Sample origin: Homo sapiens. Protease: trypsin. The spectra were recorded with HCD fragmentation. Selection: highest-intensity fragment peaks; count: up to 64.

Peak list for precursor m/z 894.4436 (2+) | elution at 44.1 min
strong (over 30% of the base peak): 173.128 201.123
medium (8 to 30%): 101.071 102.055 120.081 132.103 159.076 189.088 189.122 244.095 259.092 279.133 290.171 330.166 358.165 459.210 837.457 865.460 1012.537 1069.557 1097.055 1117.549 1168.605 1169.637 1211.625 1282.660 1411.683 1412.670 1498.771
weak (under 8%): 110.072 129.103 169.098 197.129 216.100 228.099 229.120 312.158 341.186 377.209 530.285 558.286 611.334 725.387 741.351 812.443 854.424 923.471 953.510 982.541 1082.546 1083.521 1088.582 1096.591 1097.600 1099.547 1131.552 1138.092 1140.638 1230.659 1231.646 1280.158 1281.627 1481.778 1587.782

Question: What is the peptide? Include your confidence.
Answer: TVEEVLGHFGVNESTGL 99%

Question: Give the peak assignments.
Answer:
  102.055 imm. E
  110.072 imm. H
  120.081 imm. F
  132.103 y(1)
  159.076 internal-TG
  173.128 a(2)
  189.088 internal-ST
  189.122 y(2)
  201.123 b(2)
  216.100 internal-NE-CO
  229.120 internal-VE
  244.095 internal-NE
  259.092 internal-EE
  290.171 y(3)
  312.158 b(3)-H2O
  330.166 b(3)
  358.165 internal-VEE
  377.209 y(4)
  459.210 b(4)
  530.285 a(5)
  558.286 b(5)
  741.351 b(14)-NH3++
  1117.549 y(11)
  1168.605 b(11)
  1282.660 b(12)
  1411.683 b(13)
  1587.782 y(15)

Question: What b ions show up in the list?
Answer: b2, b3, b4, b5, b11, b12 and b13.